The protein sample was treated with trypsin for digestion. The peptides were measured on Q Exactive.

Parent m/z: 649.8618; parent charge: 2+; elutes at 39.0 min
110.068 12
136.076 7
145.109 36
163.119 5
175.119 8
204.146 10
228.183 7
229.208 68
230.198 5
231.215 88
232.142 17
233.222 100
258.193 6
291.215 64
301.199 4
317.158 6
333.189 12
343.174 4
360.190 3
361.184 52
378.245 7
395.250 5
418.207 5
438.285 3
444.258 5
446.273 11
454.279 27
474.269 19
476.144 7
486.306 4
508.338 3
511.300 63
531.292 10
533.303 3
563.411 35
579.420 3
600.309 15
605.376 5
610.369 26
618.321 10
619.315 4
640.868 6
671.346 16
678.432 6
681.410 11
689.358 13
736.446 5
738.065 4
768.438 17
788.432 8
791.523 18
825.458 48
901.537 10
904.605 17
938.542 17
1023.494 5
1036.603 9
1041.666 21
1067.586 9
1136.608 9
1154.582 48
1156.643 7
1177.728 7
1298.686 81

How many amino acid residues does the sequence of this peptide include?
A total of 10 residues.

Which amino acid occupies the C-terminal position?
Lysine (K).

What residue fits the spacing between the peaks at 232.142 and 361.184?
Taking the difference yields 129.042, in agreement with glutamate (E), residue mass 129.043.

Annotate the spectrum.
y1 at 291.215, y3 at 511.300, b2 at 361.184, y7 at 825.458, intact tag at 145.109, y2 at 454.279, y4 at 610.369, b3 at 474.269, y8 at 938.542, b1 at 232.142, y6 at 768.438, b6-H2O at 671.346, b5-H2O at 600.309, b6 at 689.358, a2 at 333.189, a3 at 446.273, y5 at 681.410, b4 at 531.292, a1 at 204.146, b5 at 618.321, y9 at 1067.586, b7 at 788.432, imm Y at 136.076, b2-H2O at 343.174

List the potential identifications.
[iTRAQ4plex]-SEIGSAVGYK[iTRAQ4plex] - high
Apparently also in the isolation window: [iTRAQ4plex]-LHLLDK[iTRAQ4plex]K[iTRAQ4plex]/2 at m/z 649.93, with b2 at 395.250, b3 at 508.338, y2 at 563.411, b5 at 736.446, y4 at 791.523, y5 at 904.605, y6 at 1041.666